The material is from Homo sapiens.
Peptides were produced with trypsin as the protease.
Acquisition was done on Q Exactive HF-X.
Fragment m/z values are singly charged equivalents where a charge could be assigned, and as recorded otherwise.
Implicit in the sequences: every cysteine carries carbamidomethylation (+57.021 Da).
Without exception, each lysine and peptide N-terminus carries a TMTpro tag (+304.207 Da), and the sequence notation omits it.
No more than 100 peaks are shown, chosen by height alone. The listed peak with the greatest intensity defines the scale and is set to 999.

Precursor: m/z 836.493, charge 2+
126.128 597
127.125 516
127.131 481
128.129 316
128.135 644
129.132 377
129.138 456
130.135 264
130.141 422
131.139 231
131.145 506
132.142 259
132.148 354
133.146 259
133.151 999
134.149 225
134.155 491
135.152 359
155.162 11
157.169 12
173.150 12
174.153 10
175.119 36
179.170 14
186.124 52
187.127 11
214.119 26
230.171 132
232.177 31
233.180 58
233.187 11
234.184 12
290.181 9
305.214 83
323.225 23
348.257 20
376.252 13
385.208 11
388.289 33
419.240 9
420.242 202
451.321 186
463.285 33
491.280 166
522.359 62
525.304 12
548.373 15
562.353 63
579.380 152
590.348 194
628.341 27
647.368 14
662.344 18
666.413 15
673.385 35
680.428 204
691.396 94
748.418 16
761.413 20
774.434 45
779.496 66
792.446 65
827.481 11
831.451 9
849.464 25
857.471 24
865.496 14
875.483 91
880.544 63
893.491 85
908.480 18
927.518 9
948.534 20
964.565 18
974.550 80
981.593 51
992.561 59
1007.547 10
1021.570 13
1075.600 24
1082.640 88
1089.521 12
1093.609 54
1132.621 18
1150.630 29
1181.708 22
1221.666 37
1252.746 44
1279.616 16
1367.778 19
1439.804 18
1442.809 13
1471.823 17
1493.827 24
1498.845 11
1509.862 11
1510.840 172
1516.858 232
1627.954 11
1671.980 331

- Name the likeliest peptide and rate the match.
  DAVTTTVTGAK
Confidence: 0.99

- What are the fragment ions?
  126.128 is reporter; 127.125 is reporter; 127.131 is reporter; 128.129 is reporter; 128.135 is reporter; 129.132 is reporter; 129.138 is reporter; 130.135 is reporter; 130.141 is reporter; 131.139 is reporter; 131.145 is reporter; 132.142 is reporter; 132.148 is reporter; 133.146 is reporter; 133.151 is reporter; 134.149 is reporter; 134.155 is reporter; 135.152 is reporter; 305.214 is cleaved tag; 420.242 is b1; 451.321 is y1; 463.285 is a2; 491.280 is b2; 522.359 is y2; 562.353 is a3; 579.380 is y3; 590.348 is b3; 673.385 is b4-H2O; 680.428 is y4; 691.396 is b4; 774.434 is b5-H2O; 779.496 is y5; 792.446 is b5; 827.481 is prec-H2O++; 865.496 is a6; 875.483 is b6-H2O; 880.544 is y6; 893.491 is b6; 964.565 is y7-NH3; 974.550 is b7-H2O; 981.593 is y7; 992.561 is b7; 1075.600 is b8-H2O; 1082.640 is y8; 1093.609 is b8; 1132.621 is b9-H2O; 1150.630 is b9; 1181.708 is y9; 1221.666 is b10; 1252.746 is y10; 1671.980 is prec

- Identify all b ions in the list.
  b1, b2, b3, b4, b5, b6, b7, b8, b9 and b10.